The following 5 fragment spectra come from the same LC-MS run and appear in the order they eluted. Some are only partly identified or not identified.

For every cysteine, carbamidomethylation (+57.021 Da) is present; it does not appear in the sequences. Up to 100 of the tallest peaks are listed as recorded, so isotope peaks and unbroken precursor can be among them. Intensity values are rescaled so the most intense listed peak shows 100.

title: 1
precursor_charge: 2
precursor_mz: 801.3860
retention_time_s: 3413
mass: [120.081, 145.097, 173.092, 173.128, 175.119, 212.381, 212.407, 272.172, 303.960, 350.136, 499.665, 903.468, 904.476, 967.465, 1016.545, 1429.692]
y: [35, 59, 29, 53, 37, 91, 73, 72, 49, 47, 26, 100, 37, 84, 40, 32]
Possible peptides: {"TASDFISK[+42.0106]M[+15.9949]QYPR": "fairly high"}
Assignments:
imm F	120.081
a2	145.097
b2	173.092
y1	175.119
y2	272.172
SDF internal	350.136
y7-CH4SO	903.468
y7-CH4SO 13C	904.476
y7	967.465
y8-CH4SO	1016.545

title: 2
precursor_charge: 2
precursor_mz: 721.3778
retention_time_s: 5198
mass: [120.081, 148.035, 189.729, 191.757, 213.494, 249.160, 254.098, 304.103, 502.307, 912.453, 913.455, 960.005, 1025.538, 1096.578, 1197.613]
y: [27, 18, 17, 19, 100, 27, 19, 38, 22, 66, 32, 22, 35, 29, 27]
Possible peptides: {"FPTAIFESK[+42.0106]GFR": "fairly high"}
Assignments:
imm F	120.081
y7	912.453
y7 13C	913.455
y8	1025.538
y9	1096.578
y10	1197.613

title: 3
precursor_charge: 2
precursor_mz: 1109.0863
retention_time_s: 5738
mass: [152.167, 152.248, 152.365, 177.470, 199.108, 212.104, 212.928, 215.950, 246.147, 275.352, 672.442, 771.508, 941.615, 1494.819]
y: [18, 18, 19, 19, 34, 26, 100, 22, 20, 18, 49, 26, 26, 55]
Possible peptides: {"TPNPANQYQFDK[+42.0106]VGILTLR": "fairly high"}
Assignments:
b2	199.108
PN internal	212.104
y6	672.442
y7	771.508
y8	941.615
y12	1494.819

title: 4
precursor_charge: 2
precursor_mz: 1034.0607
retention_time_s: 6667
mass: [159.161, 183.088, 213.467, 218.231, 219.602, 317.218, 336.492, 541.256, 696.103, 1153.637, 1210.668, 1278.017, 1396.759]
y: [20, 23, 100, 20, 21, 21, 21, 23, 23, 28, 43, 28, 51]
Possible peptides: {"DVLETLWGGPANLEAIAK[+42.0106]K": "low", "DVLETLWGGPANLEAIAKK[+42.0106]": "very low"}
Same sequence; the site is what is uncertain.
Assignments, taking the likeliest candidate:
y2	317.218
y11	1153.637
y12	1210.668
y13	1396.759

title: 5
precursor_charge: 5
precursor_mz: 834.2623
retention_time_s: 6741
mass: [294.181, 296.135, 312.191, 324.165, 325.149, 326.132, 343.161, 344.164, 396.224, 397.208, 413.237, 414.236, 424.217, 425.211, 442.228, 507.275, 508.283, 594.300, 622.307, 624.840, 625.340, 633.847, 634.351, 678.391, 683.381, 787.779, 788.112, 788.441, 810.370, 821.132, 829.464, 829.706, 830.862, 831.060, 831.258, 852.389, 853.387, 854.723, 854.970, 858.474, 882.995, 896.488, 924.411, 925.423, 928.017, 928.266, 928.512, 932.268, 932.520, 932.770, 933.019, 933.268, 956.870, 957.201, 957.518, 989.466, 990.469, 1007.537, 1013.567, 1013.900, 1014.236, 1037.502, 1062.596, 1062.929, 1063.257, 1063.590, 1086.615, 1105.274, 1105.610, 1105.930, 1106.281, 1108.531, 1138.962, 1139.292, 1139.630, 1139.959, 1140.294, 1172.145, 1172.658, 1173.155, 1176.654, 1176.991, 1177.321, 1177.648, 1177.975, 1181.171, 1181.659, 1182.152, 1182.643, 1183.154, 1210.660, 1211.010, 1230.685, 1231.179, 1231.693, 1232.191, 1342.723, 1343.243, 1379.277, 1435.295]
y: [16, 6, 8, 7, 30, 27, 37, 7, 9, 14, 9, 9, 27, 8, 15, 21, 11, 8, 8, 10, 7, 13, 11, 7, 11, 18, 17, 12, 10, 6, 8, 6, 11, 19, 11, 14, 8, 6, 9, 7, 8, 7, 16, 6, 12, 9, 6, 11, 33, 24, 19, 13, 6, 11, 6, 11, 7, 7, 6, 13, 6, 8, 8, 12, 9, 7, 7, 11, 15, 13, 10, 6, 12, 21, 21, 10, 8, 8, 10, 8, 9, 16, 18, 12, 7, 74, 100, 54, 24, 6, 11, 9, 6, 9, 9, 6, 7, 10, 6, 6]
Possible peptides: {"QVDVPTLTGAFGILASHVPTLQVLRPGLVVVHTEDGTTTK": "high"}
Assignments:
PTL-H2O internal	294.181
ASH internal	296.135
PTL internal	312.191
SHV internal	324.165
b3-H2O	325.149
b3-NH3	326.132
b3	343.161
b3 13C	344.164
PTLT internal	413.237
a4	414.236
b4-H2O	424.217
b4-NH3	425.211
b4	442.228
y5	507.275
y5 13C	508.283
y11^2	594.300
y6	622.307
y22^3	787.779
y22^3 13C	788.112
y22^3 13C2	788.441
precursor-NH3^5	830.862
precursor-NH3^5 13C	831.060
precursor-NH3^5 13C2	831.258
y8	852.389
y8 13C	853.387
y27^3	956.870
y27^3 13C	957.201
y9	989.466
y9 13C	990.469
y29^3	1013.567
y29^3 13C	1013.900
y29^3 13C2	1014.236
y30^3	1062.596
y30^3 13C	1062.929
y30^3 13C2	1063.257
y30^3 13C3	1063.590
y32^3	1105.274
y32^3 13C	1105.610
y33^3	1138.962
y33^3 13C	1139.292
y33^3 13C2	1139.630
y33^3 13C3	1139.959
y22-H2O^2	1172.145
y34^3	1176.654
y34^3 13C	1176.991
y34^3 13C2	1177.321
y34^3 13C3	1177.648
y22^2	1181.171
y23^2	1230.685
y23^2 13C	1231.179
y25^2	1342.723

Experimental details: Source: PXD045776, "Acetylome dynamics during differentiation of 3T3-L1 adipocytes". The sample was prepared from Mus musculus. Sample conditions: strain: 3T3-L1; material: differentiating adipocyte cells; extract: acetyl-lysine peptide immunoaffinity enrichment. Protein digestion was performed with trypsin. What were the spectra measured on? Q Exactive HF.